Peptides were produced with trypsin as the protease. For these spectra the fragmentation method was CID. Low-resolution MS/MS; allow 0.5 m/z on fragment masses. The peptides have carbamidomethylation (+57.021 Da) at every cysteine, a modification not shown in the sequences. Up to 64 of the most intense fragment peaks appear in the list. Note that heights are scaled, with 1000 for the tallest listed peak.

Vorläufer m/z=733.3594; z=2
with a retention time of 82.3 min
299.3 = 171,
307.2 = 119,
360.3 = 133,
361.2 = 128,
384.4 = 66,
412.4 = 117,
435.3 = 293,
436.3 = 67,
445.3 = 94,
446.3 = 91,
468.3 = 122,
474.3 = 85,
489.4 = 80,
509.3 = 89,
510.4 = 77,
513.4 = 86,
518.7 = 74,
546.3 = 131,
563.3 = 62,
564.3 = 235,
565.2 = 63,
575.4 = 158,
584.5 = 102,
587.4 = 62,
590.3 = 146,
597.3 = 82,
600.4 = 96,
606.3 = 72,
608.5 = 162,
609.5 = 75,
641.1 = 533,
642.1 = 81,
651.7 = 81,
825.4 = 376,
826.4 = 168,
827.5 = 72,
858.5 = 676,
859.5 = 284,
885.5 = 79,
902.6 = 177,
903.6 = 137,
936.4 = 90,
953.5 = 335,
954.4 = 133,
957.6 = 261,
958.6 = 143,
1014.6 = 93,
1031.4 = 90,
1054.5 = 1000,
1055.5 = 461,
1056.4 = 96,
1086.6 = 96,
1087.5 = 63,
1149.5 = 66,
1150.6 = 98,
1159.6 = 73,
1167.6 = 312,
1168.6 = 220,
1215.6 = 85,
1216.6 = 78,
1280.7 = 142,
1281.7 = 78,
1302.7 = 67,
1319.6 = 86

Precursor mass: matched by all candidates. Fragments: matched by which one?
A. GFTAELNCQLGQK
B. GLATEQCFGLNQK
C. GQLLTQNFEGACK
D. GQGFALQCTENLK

C fits best.

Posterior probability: 0.99
Fragment ions: b3 (299.3) | y2 (307.2) | y3-H2O (360.3) | a4 (384.4) | b4 (412.4) | y4 (435.3) | y4 M+1 (436.3) | b5 (513.4) | y9-H2O++ (518.7) | y5-H2O (546.3) | y5 (564.3) | y5 M+1 (565.2) | y10++ (584.5) | y11++ (641.1) | y7 (825.4) | y7 M+1 (826.4) | b8-NH3 (885.5) | b8 (902.6) | y8-NH3 (936.4) | y8 (953.5) | y8 M+1 (954.4) | b9-NH3 (1014.6) | b9 (1031.4) | y9 (1054.5) | y9 M+1 (1055.5) | y10-H2O (1149.5) | b11 (1159.6) | y10 (1167.6) | y10 M+1 (1168.6) | y11 (1280.7) | y11 M+1 (1281.7) | b12-NH3 (1302.7) | b12 (1319.6)